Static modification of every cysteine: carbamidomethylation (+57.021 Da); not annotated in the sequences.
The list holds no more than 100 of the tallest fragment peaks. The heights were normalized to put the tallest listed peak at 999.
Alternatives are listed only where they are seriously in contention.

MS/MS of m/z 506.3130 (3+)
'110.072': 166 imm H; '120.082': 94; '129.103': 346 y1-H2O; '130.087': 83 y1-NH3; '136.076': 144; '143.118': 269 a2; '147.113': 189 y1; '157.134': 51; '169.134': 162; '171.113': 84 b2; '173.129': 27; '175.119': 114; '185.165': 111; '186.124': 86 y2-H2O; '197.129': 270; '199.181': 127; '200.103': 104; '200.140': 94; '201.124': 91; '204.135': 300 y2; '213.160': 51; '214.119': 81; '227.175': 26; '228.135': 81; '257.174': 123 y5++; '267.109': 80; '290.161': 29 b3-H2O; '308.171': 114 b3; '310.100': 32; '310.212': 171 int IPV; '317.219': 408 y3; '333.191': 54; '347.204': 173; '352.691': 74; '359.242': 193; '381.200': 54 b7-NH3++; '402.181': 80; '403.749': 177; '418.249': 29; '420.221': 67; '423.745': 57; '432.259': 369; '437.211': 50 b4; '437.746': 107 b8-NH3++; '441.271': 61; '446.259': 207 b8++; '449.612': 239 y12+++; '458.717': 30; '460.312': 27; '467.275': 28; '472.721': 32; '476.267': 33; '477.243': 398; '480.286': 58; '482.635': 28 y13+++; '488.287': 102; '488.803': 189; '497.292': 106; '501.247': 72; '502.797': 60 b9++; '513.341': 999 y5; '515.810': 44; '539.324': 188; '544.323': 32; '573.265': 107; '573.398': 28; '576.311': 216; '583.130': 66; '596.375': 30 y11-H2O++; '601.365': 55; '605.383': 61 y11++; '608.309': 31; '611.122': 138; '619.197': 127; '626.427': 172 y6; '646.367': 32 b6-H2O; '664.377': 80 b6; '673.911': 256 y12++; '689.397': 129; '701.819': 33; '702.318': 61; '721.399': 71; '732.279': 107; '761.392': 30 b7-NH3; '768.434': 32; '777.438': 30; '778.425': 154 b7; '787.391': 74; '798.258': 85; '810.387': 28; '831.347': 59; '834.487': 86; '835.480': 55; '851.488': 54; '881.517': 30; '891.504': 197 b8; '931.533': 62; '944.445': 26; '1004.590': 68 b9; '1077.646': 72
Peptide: AVHEKVNIIPVIGK
Confidence: 99%
Lower-ranked matches: none found
Formula: C70H121N19O18; Error: +2.3 ppm; Bond coverage: 11 of 13; Observed mass: 1515.917 Da; Order not fixed by the main ion series: K5-V6, P10-V11

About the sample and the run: Sample species: Homo sapiens. The digestion used trypsin. Fragmentation mode: HCD.